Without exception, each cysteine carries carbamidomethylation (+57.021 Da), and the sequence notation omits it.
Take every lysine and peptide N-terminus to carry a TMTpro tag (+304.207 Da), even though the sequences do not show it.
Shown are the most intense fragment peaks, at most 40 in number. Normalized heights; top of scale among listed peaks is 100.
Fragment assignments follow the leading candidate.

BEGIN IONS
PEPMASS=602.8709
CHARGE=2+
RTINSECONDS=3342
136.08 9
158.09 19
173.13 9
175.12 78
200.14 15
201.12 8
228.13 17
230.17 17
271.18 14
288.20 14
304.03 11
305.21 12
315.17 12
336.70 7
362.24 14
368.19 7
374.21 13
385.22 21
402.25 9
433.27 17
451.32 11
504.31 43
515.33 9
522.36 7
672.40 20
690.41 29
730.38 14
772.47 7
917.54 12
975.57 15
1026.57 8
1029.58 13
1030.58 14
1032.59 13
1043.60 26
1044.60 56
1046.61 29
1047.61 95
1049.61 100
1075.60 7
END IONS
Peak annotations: 175.12 y1, 504.31 b3, 690.41 b5, 385.22 y3-17, 672.40 b5-18, 158.09 y1-17, 433.27 b2, 362.24 b1, 288.20 y2, 271.18 y2-17, 305.21 intact tag, 917.54 b7, 315.17 internal SLN, 515.33 y4, 402.25 y3, 772.47 y7
Match: GAAVSLNIR
Estimated probability: 99%
PTMs: only the fixed ones
Formula: C46[13C]7H94N14[15N]2O15
Calculated mass: 1203.7260 Da
Intensity explained: 39%
Backbone bonds with an ion: 7 of 8
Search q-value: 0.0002
Neutral mass: 1203.727 Da
Order taken from the database: V4-S5

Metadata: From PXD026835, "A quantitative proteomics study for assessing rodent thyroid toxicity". The material is from Rattus norvegicus. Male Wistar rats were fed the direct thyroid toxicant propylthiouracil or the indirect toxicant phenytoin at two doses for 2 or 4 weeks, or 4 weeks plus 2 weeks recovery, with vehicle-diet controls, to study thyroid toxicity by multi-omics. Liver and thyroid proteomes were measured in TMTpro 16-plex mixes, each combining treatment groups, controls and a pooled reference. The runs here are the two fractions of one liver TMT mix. Sample conditions: strain: Wistar (RjHan:WI), male; material: liver; fraction: 1. Proteins were digested with trypsin. Run on Q Exactive HF, fragmented with HCD.